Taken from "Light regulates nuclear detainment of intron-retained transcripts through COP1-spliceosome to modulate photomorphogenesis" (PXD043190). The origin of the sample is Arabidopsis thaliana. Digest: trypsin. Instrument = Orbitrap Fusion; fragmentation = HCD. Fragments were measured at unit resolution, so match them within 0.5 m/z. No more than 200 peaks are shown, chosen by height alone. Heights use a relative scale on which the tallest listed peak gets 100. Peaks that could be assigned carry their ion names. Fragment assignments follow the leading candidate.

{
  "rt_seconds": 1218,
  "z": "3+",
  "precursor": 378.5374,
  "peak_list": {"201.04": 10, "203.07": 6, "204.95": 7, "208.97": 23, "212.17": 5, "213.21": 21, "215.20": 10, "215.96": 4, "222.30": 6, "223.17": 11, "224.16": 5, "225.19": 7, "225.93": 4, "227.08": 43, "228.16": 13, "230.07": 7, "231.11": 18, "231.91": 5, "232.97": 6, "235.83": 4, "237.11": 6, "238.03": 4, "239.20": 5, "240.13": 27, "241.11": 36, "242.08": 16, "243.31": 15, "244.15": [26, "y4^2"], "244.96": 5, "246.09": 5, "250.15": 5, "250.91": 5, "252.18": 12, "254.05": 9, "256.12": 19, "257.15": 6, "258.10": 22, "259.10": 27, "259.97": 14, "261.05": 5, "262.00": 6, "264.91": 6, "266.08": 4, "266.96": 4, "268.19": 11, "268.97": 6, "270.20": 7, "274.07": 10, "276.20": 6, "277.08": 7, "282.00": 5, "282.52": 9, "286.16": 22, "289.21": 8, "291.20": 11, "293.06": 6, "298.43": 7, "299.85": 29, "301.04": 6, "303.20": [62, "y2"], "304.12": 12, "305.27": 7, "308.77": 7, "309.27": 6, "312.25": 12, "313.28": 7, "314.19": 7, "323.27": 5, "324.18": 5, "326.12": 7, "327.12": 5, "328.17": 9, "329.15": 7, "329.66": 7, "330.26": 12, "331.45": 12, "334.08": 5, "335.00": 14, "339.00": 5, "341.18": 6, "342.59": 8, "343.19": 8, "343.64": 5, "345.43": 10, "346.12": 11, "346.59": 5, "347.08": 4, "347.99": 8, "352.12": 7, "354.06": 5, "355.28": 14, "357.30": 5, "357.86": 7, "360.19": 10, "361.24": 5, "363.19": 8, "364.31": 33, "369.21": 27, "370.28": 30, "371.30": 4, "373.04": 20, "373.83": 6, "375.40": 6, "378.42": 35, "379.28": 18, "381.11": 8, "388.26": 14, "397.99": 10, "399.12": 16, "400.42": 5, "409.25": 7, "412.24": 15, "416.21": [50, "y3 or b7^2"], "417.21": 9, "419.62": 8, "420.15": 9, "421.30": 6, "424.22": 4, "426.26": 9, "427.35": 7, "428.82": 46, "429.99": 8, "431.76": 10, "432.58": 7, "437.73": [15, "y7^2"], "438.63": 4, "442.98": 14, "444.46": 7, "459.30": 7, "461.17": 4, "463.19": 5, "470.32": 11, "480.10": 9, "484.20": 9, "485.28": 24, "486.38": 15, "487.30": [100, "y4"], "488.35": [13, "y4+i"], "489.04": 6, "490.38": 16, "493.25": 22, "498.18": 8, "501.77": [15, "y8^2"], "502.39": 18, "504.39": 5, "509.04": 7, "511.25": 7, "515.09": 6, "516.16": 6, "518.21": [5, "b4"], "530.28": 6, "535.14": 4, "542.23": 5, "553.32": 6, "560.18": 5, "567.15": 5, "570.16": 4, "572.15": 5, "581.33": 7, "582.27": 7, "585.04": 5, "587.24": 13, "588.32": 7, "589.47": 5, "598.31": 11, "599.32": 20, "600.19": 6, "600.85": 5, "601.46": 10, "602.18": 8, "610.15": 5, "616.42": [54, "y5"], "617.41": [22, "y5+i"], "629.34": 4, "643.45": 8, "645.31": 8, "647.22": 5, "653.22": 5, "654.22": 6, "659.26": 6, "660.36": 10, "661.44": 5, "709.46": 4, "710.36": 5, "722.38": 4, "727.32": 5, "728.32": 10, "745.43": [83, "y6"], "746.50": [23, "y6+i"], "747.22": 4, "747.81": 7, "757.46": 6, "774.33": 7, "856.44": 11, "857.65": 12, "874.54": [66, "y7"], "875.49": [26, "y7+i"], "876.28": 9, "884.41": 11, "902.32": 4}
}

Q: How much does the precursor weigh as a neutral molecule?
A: Neutral mass = 3 × (m/z − 1.00728) = 1132.590 Da.

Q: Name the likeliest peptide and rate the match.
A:
1. MKEEEALKR	0.99